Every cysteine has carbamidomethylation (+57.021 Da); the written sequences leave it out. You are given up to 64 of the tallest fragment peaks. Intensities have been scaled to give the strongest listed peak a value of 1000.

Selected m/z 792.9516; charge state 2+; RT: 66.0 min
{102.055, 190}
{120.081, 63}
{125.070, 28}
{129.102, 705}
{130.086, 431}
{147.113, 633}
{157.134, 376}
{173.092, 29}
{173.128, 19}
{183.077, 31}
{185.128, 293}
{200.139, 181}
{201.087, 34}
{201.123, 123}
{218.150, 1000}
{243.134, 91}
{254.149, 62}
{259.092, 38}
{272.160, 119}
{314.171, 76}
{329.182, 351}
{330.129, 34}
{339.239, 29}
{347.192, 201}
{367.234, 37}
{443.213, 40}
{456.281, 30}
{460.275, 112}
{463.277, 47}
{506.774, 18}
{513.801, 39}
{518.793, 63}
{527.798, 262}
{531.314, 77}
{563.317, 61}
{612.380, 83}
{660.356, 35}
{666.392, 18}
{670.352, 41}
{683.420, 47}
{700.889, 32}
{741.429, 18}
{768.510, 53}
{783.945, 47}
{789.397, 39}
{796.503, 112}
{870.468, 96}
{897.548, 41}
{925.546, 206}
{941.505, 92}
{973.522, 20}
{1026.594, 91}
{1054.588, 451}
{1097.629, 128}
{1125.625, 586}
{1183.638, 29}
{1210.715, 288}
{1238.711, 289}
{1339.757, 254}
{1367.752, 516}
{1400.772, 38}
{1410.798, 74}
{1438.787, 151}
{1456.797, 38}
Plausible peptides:
* ALSLARALEEALEAK [99%]
Mass error: +0.2 ppm
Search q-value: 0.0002
Observed mass: 1583.889 Da
Residues whose order the peaks leave open: A1-L2, L4-A5
Interpreted peaks:
  218.15 y2
  129.10 y1-H2O
  147.11 y1
  1125.63 b11
  1367.75 b13
  1054.59 b10
  130.09 y1-NH3
  157.13 a2
  329.18 y3-H2O
  185.13 b2
  1238.71 b12
  1210.72 a12
  527.80 b10++
  1339.76 a13
  925.55 b9
  347.19 y3
  102.06 E immonium
  200.14 y2-H2O
  1438.79 b14
  1097.63 a11
  201.12 y2-NH3
  272.16 b3
  796.50 b8
  460.28 y4
  243.13 LE internal
  1026.59 a10
  612.38 b6
  531.31 y5
  314.17 ALE internal
  1410.80 a14
  518.79 b10-H2O++
  254.15 b3-H2O
  563.32 b11++
  768.51 a8
  683.42 b7
  783.95 p-H2O++
  463.28 b9++
  897.55 a9
  443.21 ALEE internal
  789.40 y7
  259.09 EE internal
  1400.77 y13
  367.23 b4-H2O
  660.36 y6
  330.13 EEA internal
  201.09 EA internal
  700.89 y13++
  183.08 EA-H2O internal
  456.28 b5
  173.09 EA-CO internal
  1183.64 y11-NH3
  973.52 y9
  666.39 b7-NH3

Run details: The sample analysed here came from Mus musculus. Recorded for this sample: treatment: germ-free. Proteolysis: trypsin. For these spectra the fragmentation method was HCD.